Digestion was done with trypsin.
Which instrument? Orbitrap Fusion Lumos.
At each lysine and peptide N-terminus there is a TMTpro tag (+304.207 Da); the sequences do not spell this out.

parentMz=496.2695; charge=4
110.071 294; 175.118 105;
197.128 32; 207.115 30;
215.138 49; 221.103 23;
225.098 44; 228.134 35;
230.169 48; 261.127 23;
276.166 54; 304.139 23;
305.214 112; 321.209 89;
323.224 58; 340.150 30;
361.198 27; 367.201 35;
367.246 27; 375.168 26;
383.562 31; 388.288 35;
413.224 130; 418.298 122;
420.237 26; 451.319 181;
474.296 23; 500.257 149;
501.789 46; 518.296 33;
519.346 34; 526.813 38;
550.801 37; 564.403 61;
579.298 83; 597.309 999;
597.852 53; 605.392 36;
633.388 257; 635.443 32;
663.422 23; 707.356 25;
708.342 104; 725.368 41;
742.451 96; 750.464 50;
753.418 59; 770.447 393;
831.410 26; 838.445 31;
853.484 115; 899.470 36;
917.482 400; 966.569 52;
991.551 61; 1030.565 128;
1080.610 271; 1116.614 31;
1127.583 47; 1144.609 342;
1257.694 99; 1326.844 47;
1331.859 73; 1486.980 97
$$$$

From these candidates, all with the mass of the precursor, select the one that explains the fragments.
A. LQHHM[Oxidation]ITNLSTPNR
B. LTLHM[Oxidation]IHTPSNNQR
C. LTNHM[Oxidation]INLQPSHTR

Option C. Matched b and y ions by option: 3 for A, 3 for B and 16 for C.

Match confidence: 99%
Peaks accounted for:
- 175.12: y1
- 276.17: y2
- 413.22: y3
- 207.12: y3^2
- 500.26: y4
- 597.31: y5
- 725.37: y6
- 838.45: y7
- 418.30: b1
- 519.35: b2
- 633.39: b3
- 770.45: b4
- 917.48: b5
- 1030.57: b6
- 1144.61: b7
- 1257.69: b8
- 579.30: y5-18
- 707.36: y6-18
- 708.34: y6-17
- 753.42: b4-17
- 853.48: b5-64
- 899.47: b5-18
- 966.57: b6-64
- 1080.61: b7-64
- 1127.58: b7-17
- 605.39: a3
- 742.45: a4
- 1116.61: a7
- 225.10: SH internal
- 228.13: IN internal
- 261.13: M[Oxidation]I internal
- 375.17: M[Oxidation]IN internal
- 110.07: Imm-H
- 305.21: intact tag